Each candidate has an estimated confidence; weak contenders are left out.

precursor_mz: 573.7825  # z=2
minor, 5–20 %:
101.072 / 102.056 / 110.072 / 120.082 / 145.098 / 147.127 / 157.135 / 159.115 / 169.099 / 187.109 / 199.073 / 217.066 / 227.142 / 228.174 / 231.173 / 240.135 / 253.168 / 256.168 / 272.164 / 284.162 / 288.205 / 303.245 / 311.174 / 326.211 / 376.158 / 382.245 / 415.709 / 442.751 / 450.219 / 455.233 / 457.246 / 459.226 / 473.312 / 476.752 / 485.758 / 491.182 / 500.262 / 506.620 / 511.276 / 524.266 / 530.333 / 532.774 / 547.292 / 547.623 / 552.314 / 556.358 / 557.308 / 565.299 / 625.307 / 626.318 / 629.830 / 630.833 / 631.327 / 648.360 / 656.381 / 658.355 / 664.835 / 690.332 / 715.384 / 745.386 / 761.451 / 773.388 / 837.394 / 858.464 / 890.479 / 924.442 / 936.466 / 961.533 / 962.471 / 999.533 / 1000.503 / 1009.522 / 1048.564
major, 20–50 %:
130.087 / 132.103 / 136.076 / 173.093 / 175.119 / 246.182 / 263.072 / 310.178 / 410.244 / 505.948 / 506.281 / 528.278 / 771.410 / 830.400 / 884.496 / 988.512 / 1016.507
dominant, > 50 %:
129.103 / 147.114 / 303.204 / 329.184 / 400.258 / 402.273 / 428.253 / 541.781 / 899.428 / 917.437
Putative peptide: M[Oxidation]DIDKAFYK - very strong
Modifications: oxidation on M1; Calculated monoisotopic mass: 1145.5427 Da; Error: +6.8 ppm; Neutral mass: 1145.550 Da
Interpreted peaks: 120.08 is Imm-F, 129.10 is y1-H2O, 130.09 is y1-NH3, 136.08 is Imm-Y, 147.11 is y1, 199.07 is b2-CH4SO, 263.07 is b2, 310.18 is y2, 376.16 is b3, 442.75 is y7^2, 457.25 is y3, 491.18 is b4, 500.26 is y8^2, 528.28 is y4, 541.78 is p-CH4SO^2, 626.32 is b6-CH4SO, 656.38 is y5, 771.41 is y6, 773.39 is b7-CH4SO, 837.39 is b7, 884.50 is y7, 999.53 is y8
Likely co-fragmented peptide: IRTGETGDSVI (2+, m/z 574.30): 132.10 is y1, 231.17 is y2, 557.31 is b5, 658.36 is b6, 830.40 is b8, 917.44 is b9, 1016.51 is b10

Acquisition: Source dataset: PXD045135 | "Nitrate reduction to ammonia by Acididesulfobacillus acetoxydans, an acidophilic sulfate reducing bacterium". The specimen is from Acididesulfobacillus acetoxydans. Recorded for this sample: strain: DSM 29876; material: cells; medium: anoxic basal medium with glycerol and yeast extract; time: mid-exponential phase; treatment: nitrate as electron acceptor (20 mM nitrate). Proteolysis was carried out with trypsin. The instrument was Orbitrap Exploris 480, and the fragmentation method was HCD.